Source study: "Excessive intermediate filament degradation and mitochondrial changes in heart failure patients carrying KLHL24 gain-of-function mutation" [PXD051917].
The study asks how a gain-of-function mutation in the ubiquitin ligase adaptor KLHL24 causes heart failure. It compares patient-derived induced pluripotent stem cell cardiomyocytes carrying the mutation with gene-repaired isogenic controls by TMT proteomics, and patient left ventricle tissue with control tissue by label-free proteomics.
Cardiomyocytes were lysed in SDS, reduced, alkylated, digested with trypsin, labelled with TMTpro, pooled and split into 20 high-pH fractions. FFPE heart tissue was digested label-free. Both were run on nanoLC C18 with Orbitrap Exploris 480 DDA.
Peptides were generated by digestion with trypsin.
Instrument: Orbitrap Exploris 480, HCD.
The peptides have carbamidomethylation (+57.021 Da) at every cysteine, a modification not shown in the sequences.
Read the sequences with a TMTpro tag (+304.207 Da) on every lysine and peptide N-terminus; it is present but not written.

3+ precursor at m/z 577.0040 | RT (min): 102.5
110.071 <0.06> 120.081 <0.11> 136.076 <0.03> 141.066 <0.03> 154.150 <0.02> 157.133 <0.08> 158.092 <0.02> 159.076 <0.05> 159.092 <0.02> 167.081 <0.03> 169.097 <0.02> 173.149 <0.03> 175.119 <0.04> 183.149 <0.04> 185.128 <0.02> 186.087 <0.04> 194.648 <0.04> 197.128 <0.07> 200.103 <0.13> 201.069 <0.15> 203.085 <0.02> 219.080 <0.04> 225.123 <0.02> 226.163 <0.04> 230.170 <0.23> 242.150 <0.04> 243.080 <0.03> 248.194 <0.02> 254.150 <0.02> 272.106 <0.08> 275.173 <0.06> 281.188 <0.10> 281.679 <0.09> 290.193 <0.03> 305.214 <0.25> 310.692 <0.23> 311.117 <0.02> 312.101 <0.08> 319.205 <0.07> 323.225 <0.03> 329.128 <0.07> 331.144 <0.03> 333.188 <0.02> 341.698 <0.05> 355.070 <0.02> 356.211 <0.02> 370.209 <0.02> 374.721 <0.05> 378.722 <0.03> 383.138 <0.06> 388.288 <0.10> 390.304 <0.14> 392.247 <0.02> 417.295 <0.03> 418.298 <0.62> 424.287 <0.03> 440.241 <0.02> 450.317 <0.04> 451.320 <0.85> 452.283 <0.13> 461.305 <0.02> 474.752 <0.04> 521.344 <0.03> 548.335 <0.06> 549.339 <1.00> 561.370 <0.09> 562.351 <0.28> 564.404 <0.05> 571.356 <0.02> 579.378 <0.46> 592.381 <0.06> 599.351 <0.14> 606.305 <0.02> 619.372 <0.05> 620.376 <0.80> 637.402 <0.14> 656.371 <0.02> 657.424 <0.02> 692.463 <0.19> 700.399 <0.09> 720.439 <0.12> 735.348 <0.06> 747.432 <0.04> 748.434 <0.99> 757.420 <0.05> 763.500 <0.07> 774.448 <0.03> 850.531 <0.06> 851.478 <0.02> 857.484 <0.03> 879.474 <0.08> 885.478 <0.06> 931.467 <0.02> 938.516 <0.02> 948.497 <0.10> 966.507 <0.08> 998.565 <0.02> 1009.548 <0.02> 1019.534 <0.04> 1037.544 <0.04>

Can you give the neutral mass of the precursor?
Neutral mass = 3 × (m/z − 1.00728) = 1727.990 Da.

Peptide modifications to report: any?
Modifications to report: none.

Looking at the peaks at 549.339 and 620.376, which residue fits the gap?
The residue mass of alanine (A) is 71.037, which matches the gap of 71.037.

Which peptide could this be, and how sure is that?
IMAQMSALQK (confidence 0.99)

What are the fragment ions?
[(451.320, "y1 +K"), (226.163, "y1++"), (579.378, "y2 +Q"), (290.193, "y2++"), (692.463, "y3 +L"), (763.500, "y4 +A"), (850.531, "y5 +S"), (418.298, "b1 +I"), (549.339, "b2 +M"), (620.376, "b3 +A"), (748.434, "b4 +Q"), (879.474, "b5 +M"), (966.507, "b6 +S"), (1037.544, "b7 +A"), (561.370, "y2-H2O"), (562.351, "y2-NH3"), (281.679, "y2-NH3++"), (948.497, "b6-H2O"), (1019.534, "b7-H2O"), (390.304, "a1"), (521.344, "a2"), (592.381, "a3"), (720.439, "a4"), (851.478, "a5"), (938.516, "a6"), (1009.548, "a7"), (141.066, "internal-SA-H2O"), (157.133, "internal-AL-CO"), (159.076, "internal-SA"), (185.128, "internal-AL"), (200.103, "internal-AQ"), (201.069, "internal-MS-H2O"), (203.085, "internal-MA"), (219.080, "internal-MS"), (242.150, "internal-LQ"), (331.144, "internal-MAQ"), (305.214, "cleaved tag")]